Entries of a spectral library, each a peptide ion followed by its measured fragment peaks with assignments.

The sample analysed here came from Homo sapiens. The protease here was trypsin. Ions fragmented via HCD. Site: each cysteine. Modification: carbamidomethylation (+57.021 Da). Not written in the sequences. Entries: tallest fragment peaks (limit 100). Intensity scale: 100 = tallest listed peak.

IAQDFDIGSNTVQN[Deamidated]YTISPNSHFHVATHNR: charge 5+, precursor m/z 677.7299
110.072 3 imm(H)
120.082 6 imm(F)
136.077 20 imm(Y)
157.135 11 a2+
173.130 7 internal TV-CO
175.120 4 y1+
185.130 15 b2+
187.145 8
198.089 6 internal NT-H2O
200.105 5 internal AQ
201.125 9 internal TV
202.084 3 internal SN
216.100 7 internal NT
226.084 6
227.067 6
228.136 6 internal VQ
235.109 4 internal DF-CO
237.124 4
244.094 21 internal QD
251.104 10 internal N[Deamidated]Y-CO
263.104 6 internal DF
279.100 4 internal N[Deamidated]Y
289.164 4 y2+
313.189 8 b3+
315.132 7 internal AQD
342.144 7
343.165 4 internal VQN[Deamidated]
360.154 6 internal GSNT
362.137 8 internal N[Deamidated]YT-H2O
376.189 4 internal FDI
378.132 11 internal DFD
380.147 5 internal N[Deamidated]YT
407.158 5 internal QN[Deamidated]Y
414.201 3
426.225 7 y3+
428.217 8 b4+
441.212 6
462.202 4 internal AQDF
472.187 3
472.904 13 y12+++
473.171 11
480.709 4
488.180 5
489.166 6
490.200 6
491.185 8
501.915 15 y13+++
506.191 8 internal QDFD
508.205 4 internal QN[Deamidated]YT
527.271 12 y4+
558.262 3 b5-NH3+
559.786 5 y9++
572.772 10
575.287 6 b5+
577.223 5
581.776 6
586.254 4
598.310 25 y5+
603.305 9 y10++
642.385 4
660.325 9 y11++
666.314 3
670.302 3
672.301 5 b6-H2O+
673.293 5 b6-NH3+
684.299 4
690.314 33 b6+
697.000 5
697.383 12 y6+
700.344 6 y12-NH3++
702.673 21
703.006 33
708.852 78 y12++
735.345 3
742.031 3
743.363 7 y13-H2O++
743.859 10 y13-NH3++
752.368 100 y13++
800.401 5 y14-NH3++
803.397 10 b7+
808.911 38 y14++
834.442 18 y7+
850.410 4
855.745 3
859.436 34 y15++
930.418 4 b9-NH3+
932.459 3 y16-NH3++
940.967 21 y16++
981.507 12 y8+
998.483 19 y17++
1045.488 3
1053.508 4 y18-H2O++
1054.004 10 y18-NH3++
1061.494 4 b10+
1062.510 15 y18++
1112.547 3
1118.560 5 y9+
1144.538 7 b11-H2O+
1162.546 6 b11+
1416.698 5 y12+
Est. probability: 0.95

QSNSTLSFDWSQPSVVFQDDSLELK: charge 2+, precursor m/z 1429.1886
103.235 3
108.136 3
113.588 3
115.410 3
126.056 4
129.103 6 y1-H2O+
138.055 24
147.113 5 y1+
168.066 20
176.108 3
186.077 5
204.087 21
216.098 6 b2+
244.516 3
260.197 12 y2+
274.092 6
277.431 4
292.104 3
313.115 6 b3-NH3+
330.140 5 b3+
366.140 7
371.193 4
371.230 4 y3-H2O+
372.151 4
389.240 6 y3+
400.147 4 b4-NH3+
402.922 3
465.174 18
483.183 22
485.239 4
500.212 4 b5-H2O+
501.193 5 b5-NH3+
502.324 4 y4+
536.217 4 internal SFDW
589.357 16 y5+
595.287 3
596.268 30
613.295 6 b6-H2O+
614.279 14 b6-NH3+
622.226 3
650.846 3
683.302 6
704.383 13 y6+
739.704 4
802.372 4
819.409 16 y7+
830.368 4
835.351 4
947.462 6 y8+
953.615 3
962.426 6 b9-H2O+
1030.359 3
1060.516 4
1071.507 4
1094.541 39 y9+
1121.518 4
1148.500 3 b10-H2O+
1149.498 5 b10-H2O+ isotope
1193.605 36 y10+
1217.564 6
1293.675 3
1363.589 6 b12-H2O+
1420.181 4 precursor-H2O++
1420.663 4 precursor-NH3++
1458.727 4
1459.754 6
1476.760 100 y13+
1587.784 13 y14-NH3+
1604.816 5 y14+
1691.852 19 y15+
1878.920 5
2263.288 4
Est. probability: 0.90